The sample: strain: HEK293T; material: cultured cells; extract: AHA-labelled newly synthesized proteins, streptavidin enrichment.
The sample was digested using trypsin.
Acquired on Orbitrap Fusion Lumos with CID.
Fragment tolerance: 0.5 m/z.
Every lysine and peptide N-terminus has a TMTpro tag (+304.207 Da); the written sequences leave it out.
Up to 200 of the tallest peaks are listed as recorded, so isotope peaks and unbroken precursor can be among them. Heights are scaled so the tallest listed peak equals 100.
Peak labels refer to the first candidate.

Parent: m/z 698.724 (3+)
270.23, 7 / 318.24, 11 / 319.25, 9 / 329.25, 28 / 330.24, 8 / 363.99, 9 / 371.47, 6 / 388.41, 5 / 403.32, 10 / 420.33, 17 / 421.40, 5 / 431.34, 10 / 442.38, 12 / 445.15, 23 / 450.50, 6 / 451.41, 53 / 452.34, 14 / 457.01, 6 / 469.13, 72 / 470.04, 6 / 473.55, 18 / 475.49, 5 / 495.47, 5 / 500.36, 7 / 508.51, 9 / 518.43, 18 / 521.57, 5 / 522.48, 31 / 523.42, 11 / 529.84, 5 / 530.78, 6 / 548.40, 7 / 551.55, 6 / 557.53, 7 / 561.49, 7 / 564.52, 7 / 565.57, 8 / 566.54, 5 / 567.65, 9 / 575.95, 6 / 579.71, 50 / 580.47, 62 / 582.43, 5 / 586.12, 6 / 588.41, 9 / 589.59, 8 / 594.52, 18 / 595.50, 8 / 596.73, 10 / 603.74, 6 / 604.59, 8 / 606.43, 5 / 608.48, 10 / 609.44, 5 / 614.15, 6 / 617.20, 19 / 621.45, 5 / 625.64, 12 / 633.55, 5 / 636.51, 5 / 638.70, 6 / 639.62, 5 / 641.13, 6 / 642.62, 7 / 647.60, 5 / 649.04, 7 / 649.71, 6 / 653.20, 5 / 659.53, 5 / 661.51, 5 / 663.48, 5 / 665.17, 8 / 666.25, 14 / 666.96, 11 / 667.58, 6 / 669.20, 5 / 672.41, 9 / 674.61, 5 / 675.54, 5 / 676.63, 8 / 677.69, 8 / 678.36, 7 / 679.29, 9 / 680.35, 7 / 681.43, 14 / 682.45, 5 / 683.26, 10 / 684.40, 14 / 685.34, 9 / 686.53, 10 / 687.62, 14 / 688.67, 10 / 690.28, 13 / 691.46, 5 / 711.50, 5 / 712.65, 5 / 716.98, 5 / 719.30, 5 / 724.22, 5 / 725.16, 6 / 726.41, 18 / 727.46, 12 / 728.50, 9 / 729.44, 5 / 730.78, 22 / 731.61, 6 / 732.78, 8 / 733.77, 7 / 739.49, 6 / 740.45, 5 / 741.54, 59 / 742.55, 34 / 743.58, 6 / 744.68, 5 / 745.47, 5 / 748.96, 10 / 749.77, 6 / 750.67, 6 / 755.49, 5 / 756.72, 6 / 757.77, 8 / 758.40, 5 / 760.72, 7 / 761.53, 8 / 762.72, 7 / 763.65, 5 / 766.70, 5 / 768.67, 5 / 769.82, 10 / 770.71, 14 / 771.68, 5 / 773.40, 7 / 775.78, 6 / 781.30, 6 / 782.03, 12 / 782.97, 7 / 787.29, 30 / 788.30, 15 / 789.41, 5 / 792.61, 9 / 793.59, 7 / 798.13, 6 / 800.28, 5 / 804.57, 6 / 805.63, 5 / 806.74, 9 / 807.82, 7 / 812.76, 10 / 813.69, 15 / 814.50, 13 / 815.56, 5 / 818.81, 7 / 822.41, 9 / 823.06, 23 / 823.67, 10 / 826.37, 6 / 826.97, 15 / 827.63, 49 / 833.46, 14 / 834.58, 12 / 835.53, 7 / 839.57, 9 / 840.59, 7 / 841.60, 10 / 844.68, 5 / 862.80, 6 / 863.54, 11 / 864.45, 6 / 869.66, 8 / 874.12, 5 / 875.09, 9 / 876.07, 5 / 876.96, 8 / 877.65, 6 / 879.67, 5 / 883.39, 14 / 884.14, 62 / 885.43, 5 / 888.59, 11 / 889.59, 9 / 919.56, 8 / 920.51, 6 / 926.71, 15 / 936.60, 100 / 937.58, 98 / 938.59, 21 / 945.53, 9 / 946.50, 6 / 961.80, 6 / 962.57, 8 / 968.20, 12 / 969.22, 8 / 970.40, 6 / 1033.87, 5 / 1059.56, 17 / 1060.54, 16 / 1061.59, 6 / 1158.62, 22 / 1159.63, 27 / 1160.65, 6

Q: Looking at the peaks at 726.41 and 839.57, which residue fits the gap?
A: The distance between the peaks is 113.16, which fits the residue mass of leucine or isoleucine (L/I), 113.08.

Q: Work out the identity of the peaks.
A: 329.25 y3, 442.38 y4, 726.41 y6, 839.57 y7, 936.60 y8, 469.13 y8++, 518.43 y9++, 594.52 b3, 741.54 b4, 888.59 b5, 945.53 b6, 1059.56 b7, 1158.62 b8, 826.97 b12++, 579.71 b8++ or y5, 595.50 b3 M+1, 742.55 b4 M+1, 946.50 b6 M+1

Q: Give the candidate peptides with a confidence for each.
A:
1. FAAFFGNVPIFHIPGR	near certain, 99%

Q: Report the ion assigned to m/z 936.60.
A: That peak, m/z 936.60, is y8: the last 8 residues (PIFHIPGR), charge 1+.

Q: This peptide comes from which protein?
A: Pre-mRNA-splicing factor ATP-dependent RNA helicase PRP16 (DHX38, Q92620), residues 692 to 707.

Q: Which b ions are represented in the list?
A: b3, b4, b5, b6, b7, b8 and b12.

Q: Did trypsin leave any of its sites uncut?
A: Missed cleavages: none.